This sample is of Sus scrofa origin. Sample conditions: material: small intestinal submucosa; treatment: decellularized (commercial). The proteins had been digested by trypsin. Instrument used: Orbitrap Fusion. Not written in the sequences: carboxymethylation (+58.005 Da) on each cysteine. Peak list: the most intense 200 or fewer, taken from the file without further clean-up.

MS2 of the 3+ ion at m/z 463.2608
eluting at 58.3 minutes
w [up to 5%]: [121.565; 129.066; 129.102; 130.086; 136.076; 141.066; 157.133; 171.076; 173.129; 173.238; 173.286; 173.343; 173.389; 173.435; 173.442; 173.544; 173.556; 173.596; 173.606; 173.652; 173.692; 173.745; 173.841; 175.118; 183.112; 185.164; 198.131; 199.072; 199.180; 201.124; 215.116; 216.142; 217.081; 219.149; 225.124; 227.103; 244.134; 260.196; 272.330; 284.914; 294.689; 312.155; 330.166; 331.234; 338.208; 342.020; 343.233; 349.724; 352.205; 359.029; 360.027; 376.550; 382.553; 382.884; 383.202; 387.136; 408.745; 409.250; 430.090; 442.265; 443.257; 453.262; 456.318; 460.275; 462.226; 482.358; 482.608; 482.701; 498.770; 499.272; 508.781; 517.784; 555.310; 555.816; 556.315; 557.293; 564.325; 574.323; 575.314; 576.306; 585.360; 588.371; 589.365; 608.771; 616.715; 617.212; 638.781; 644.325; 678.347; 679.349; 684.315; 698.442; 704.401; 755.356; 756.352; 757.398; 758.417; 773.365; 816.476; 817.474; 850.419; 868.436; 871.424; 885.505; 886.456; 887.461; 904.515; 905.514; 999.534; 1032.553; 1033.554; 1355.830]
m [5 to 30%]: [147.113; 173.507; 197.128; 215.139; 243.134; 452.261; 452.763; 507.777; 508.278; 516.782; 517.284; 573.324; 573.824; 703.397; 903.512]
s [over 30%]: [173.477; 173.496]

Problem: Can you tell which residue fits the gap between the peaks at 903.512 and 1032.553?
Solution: The interval measures 129.041 and matches glutamate (E), residue mass 129.043.

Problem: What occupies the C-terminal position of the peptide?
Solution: Lysine [K].

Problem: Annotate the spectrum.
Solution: 147.113 [y1 +K], 260.196 [y2 +I], 331.234 [y3 +A], 460.275 [y4 +E], 588.371 [y5 +K], 294.689 [y5^2], 703.397 [y6 +D], 352.205 [y6^2], 816.476 [y7 +L], 408.745 [y7^2], 903.512 [y8 +S], 452.261 [y8^2], 1032.553 [y9 +E], 516.782 [y9^2], 573.324 [y10^2 +L], 382.553 [y10^3], 243.134 [b2 +EL], 129.102 [y1-H2O], 130.086 [y1-NH3], 442.265 [y4-H2O], 885.505 [y8-H2O], 507.777 [y9-H2O^2], 225.124 [b2-H2O], 338.208 [b3-H2O], 215.139 [a2], 312.155 [int(LES-H2O)], 330.166 [int(LES)], 216.142 [a2 iso1], 382.884 [y10^3 iso1], 409.250 [y7^2 iso1], 452.763 [y8^2 iso1], 453.262 [y8^2 iso2], 508.278 [y9-H2O^2 iso1], 508.781 [y9-H2O^2 iso2], 517.284 [y9^2 iso1], 517.784 [y9^2 iso2], 573.824 [y10^2 iso1], 574.323 [y10^2 iso2], 704.401 [y6 iso1], 817.474 [y7 iso1], 904.515 [y8 iso1], 905.514 [y8 iso2], 1033.554 [y9 iso1]

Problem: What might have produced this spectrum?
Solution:
* ELLESLDKEAIK - 0.99